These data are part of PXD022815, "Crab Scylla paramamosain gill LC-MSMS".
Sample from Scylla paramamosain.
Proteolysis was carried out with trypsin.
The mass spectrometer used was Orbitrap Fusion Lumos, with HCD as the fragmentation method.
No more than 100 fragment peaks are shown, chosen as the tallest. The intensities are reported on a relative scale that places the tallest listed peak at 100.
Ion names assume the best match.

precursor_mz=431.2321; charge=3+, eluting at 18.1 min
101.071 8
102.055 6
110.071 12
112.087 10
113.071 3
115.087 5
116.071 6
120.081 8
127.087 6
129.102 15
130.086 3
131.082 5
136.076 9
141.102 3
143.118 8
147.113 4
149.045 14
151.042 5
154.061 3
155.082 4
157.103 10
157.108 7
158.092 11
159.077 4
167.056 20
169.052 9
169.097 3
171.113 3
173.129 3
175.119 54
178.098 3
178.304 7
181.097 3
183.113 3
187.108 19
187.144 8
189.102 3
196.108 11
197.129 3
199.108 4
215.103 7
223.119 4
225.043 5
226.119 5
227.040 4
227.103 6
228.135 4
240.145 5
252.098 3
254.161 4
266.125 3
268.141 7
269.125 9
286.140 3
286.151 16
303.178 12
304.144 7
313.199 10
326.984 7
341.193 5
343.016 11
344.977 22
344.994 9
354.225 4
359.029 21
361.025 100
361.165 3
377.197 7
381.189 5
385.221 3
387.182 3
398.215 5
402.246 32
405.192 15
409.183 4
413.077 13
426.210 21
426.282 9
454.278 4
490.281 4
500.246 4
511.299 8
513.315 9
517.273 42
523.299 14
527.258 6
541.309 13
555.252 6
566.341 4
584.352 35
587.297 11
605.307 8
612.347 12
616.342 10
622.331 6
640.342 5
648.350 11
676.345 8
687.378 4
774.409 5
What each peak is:
* 175.119 = y1 +R
* 303.178 = y2 +Q
* 402.246 = y3 +V
* 517.273 = y4 +D
* 616.342 = y5 +V
* 687.378 = y6 +A
* 774.409 = y7 +S
* 304.144 = b2 +RM(+15.99)
* 405.192 = b3 +T
* 605.307 = b5 +LS
* 676.345 = b6 +A
* 157.108 = y1-H2O
* 158.092 = y1-NH3
* 286.151 = y2-NH3
* 385.221 = y3-NH3
* 500.246 = y4-NH3
* 240.145 = b2-CH4SO
* 341.193 = b3-CH4SO
* 387.182 = b3-H2O
* 454.278 = b4-CH4SO
* 541.309 = b5-CH4SO
* 587.297 = b5-H2O
* 612.347 = b6-CH4SO
* 377.197 = a3
* 648.350 = a6
* 286.140 = internal AVD
* 101.071 = imm(Q)
* 112.087 = imm(R-NH3)
First choice: RM(+15.99)TLSAVDVQR
Chance of being right: 0.99
Close rivals: none found
Theoretical neutral mass: 1290.6714 Da; Precursor error: +2.4 ppm; Protein's organism: Scylla paramamosain; Neutral mass: 1290.674 Da; Residues whose order the peaks leave open: R1-M2